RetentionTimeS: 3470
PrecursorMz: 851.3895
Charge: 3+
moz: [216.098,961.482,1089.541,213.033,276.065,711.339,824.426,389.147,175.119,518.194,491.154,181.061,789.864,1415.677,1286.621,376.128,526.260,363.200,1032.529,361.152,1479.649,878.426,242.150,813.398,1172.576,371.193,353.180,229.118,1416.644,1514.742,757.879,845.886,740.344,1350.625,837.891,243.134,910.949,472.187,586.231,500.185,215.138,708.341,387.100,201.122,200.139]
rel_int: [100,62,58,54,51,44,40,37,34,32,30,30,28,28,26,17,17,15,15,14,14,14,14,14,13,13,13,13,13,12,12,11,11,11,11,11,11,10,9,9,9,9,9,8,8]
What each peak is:
mz,ion
175.119,y1
363.200,y3
526.260,y4
711.339,y6
824.426,y7
961.482,y8
1032.529,y9
1089.541,y10
1350.625,y12
1479.649,y13
740.344,y13²⁺
789.864,y14²⁺
216.098,b2
376.128,b3
491.154,b4
1172.576,y11-CH4SO
1286.621,y12-CH4SO
708.341,y13-CH4SO²⁺
1514.742,y14-CH4SO
586.231,b5-H2O
201.122,DI-CO internal
215.138,IE-CO internal
229.118,DI internal
242.150,LQ internal
243.134,IE internal
276.065,C(+57.02)D internal
353.180,ELQ-H2O internal
371.193,ELQ internal
389.147,C(+57.02)DI internal
518.194,C(+57.02)DIE internal
Ranking:
#1 SQC(+57.02)DIELQVENM(+15.99)GAHLNAYTSR (prob. 0.99)
PTMs: carbamidomethylation on C3 and oxidation on M12; Elemental formula: C104H166N32O39S2; Calculated monoisotopic mass: 2551.1431 Da; Precursor error: +1.4 ppm; Explained intensity: 76%; Cleavages seen: 14 of 21; Organism: Dreissena polymorpha; Measured neutral mass: 2551.147 Da

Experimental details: Organism(s): Dreissena polymorpha. Protein cleavage by trypsin. For these measurements the instrument was Q Exactive HF.